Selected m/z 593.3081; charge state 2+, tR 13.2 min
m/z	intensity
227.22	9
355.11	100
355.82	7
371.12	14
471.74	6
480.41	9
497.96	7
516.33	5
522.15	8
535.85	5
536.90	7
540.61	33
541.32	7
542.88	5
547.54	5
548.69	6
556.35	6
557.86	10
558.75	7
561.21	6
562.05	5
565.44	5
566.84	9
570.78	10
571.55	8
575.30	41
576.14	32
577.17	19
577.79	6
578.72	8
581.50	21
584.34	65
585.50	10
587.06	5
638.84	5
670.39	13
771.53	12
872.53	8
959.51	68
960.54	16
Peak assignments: y_5 (556.35), y_6 (670.39), y_7 (771.53), y_9 (959.51), y_9++ (480.41), y_10++ (536.90), b_2 (227.22), b_5 (516.33), b_9 or y_8 (872.53), precursor-H2O++ (584.34), y_9 isotope (960.54)
Top candidate: IISTTNGGQER(+10.01), probability 0.99
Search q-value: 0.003
From protein: Amine oxidase [flavin-containing] B (Maob, Q8BW75)
Protein positions: 198-208
Protein's organism: Mus musculus

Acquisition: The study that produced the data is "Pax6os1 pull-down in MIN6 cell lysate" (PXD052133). This one is from Mus musculus. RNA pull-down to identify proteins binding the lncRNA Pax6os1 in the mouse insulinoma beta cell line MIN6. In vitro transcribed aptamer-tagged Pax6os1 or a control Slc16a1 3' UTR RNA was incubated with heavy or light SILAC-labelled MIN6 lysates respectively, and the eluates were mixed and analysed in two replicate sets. Streptavidin-aptamer tagged RNA bait on streptavidin beads, incubated with SILAC MIN6 lysate (heavy: Pax6os1; light: Slc16a1 3' UTR control), biotin elution; Orbitrap Fusion LC-MS/MS. Recorded for this sample: strain: MIN6; material: cell lysate; treatment: RNA pull-down; bait: Pax6os1 (heavy) mixed with Slc16a1 3' UTR control (light). Protein cleavage by trypsin. Setup: Orbitrap Fusion, CID. Fragment m/z values are accurate only to about 0.5.